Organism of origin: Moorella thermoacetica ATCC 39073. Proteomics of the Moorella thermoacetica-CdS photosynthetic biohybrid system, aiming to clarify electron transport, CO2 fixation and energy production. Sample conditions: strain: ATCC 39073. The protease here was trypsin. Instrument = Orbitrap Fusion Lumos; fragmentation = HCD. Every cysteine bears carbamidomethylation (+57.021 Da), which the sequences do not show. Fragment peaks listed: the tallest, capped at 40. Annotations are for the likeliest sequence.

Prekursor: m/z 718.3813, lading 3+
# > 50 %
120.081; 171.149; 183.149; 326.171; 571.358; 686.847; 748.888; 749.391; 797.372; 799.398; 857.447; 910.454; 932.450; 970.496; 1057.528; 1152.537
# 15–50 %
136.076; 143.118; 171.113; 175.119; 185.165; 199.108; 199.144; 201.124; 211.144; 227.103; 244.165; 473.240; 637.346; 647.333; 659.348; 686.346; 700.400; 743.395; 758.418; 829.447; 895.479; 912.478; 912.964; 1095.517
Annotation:
244.165,y2 +PK
637.346,y7
797.372,y8 +C
910.454,y9 +L
1057.528,y10 +F
748.888,y15(2+)
326.171,int(PID)
473.240,int(PIDF)
120.081,imm. F
749.391,y15(2+)+i
Match: LAPIDFPTAGIFLCGAGHAPK
How sure: high, 90%
Elemental formula: C100H153N25O26S | Theoretical neutral mass: 2152.1139 Da | Matched intensity: 29% | Backbone bonds with an ion: 6 of 20